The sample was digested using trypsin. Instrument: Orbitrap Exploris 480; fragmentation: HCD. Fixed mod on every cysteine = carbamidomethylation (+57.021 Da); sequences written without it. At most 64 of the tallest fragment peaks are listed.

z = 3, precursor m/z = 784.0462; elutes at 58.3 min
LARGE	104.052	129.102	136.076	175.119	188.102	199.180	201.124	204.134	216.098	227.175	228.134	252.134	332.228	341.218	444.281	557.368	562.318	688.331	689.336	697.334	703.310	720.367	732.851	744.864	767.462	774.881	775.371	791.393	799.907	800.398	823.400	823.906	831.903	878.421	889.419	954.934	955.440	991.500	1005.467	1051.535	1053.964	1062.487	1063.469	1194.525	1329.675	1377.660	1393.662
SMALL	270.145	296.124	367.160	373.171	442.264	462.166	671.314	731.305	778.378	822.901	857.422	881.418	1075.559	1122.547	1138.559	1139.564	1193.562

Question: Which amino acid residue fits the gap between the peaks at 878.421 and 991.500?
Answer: The residue matching the gap of 113.079 is leucine or isoleucine (L/I), residue mass 113.084.

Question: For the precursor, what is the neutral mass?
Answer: The calculation (m/z − 1.00728) × 3 returns 2349.117 Da.

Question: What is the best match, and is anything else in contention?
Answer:
* LLNTMDPTAPGTM(+15.99)ISNDTEKGK (confidence 95%)

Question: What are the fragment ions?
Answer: immonium M = 104.05, y1-H2O = 129.10, int(NT-CO) = 188.10, a2 = 199.18, int(IS) = 201.12, y2 = 204.13, int(NT) = 216.10, b2 = 227.18, int(LN) = 228.13, int(PTA-H2O) = 252.13, int(PTA) = 270.15, y3 = 332.23, b3 = 341.22, b4 = 442.26, int(NTMD) = 462.17, y5 = 562.32, b6 = 688.33, y13 2+ = 697.33, y14 2+ = 732.85, precursor-NH3 3+ = 778.38, y7 = 791.39, y16-CH4SO 2+ = 799.91, y16-H2O 2+ = 822.90, y16-H2O 2+ iso1 = 823.40, y16 2+ = 831.90, y17-CH4SO 2+ = 857.42, y8 = 878.42, y17 2+ = 889.42, y18 2+ = 954.93, y18 2+ iso1 = 955.44, y9 = 991.50, y19 2+ = 1005.47, y20-NH3 2+ = 1053.96, y20 2+ = 1062.49, y13 = 1393.66

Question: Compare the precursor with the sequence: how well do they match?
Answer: Error in ppm: -1.0 (calculated m/z 784.0470).

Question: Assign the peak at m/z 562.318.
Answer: m/z 562.318 is y5: the last 5 residues (TEKGK), charge 1+.

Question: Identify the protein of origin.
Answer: Aspartokinase (lysC_1, A0A6N2USX9, Bacteroides intestinalis), residues 273 to 294; number of other genes with the same peptide: 4.